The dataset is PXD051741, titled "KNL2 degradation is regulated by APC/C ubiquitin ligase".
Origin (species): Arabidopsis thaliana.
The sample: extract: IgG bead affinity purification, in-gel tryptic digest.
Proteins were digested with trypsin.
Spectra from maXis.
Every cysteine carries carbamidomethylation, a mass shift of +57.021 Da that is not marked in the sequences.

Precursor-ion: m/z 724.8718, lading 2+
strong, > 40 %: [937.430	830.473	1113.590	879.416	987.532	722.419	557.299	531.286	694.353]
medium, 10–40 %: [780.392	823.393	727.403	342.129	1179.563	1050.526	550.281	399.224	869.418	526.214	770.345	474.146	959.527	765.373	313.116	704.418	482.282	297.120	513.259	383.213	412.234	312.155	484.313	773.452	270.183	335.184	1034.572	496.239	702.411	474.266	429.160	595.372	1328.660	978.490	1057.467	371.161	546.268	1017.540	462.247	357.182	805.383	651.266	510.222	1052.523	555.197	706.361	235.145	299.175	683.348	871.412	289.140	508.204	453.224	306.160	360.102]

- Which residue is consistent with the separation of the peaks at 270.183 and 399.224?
  Subtraction gives 129.041, which matches the residue mass of glutamate (E) (129.043).

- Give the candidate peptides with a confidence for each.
  VGLELNEYGAQQK
How sure: 99%
Lower-ranked matches: n/a

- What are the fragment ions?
  y8 at 937.430 | y5 at 531.286 | y6 at 694.353 | y7 at 823.393 | y10 at 1179.563 | y9 at 1050.526 | b4 at 399.224 | b3 at 270.183 | y4 at 474.266 | y7-H2O at 805.383

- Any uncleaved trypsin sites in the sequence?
  No.

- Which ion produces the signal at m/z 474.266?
  The signal at m/z 474.266 is annotated y4: the last 4 residues (AQQK), charge 1+.